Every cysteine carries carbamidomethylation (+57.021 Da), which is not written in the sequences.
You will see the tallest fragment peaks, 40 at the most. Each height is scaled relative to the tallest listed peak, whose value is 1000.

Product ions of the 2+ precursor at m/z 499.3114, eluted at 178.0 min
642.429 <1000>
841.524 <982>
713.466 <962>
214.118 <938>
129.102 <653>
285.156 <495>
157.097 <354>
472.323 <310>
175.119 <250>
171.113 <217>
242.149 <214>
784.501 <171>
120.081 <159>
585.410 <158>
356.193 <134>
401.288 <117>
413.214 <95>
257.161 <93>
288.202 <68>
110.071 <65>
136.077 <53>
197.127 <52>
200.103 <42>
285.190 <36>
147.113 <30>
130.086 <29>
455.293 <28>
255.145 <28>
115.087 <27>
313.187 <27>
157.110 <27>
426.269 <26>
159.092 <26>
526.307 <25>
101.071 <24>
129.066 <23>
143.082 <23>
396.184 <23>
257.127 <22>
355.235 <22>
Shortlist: {"[Carbamyl]-LQALQLLR": 0.90}
Mods: carbamylation on the N-terminus | Formula: C44H80N14O12 | Precursor error: +0.2 ppm | Matched intensity: 68% | Bonds covered: 6 of 7 | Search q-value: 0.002 | Observed mass: 996.608 Da | Order taken from the database: L4-Q5
Fragment annotation:
642.429 <1000> "y5"
841.524 <982> "y7"
713.466 <962> "y6"
214.118 <938> "?"
129.102 <653> "a1"
285.156 <495> "b2"
157.097 <354> "b1"
472.323 <310> "?"
175.119 <250> "y1"
171.113 <217> "?"
242.149 <214> "int. LQ"
784.501 <171> "?"
120.081 <159> "?"
585.410 <158> "?"
356.193 <134> "b3"
401.288 <117> "y3"
413.214 <95> "?"
257.161 <93> "a2"
288.202 <68> "y2"
110.071 <65> "?"
136.077 <53> "?"
197.127 <52> "?"
200.103 <42> "int. QA"
285.190 <36> "?"
147.113 <30> "?"
130.086 <29> "?"
455.293 <28> "?"
255.145 <28> "?"
115.087 <27> "?"
313.187 <27> "int. QAL"
157.110 <27> "y1-H2O"
426.269 <26> "int. ALQL"
159.092 <26> "?"
526.307 <25> "?"
101.071 <24> "immonium Q"
129.066 <23> "?"
143.082 <23> "?"
396.184 <23> "?"
257.127 <22> "?"
355.235 <22> "int. LQL"

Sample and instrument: Proteins were cut into peptides with trypsin. Measurements were performed with Q Exactive as the instrument.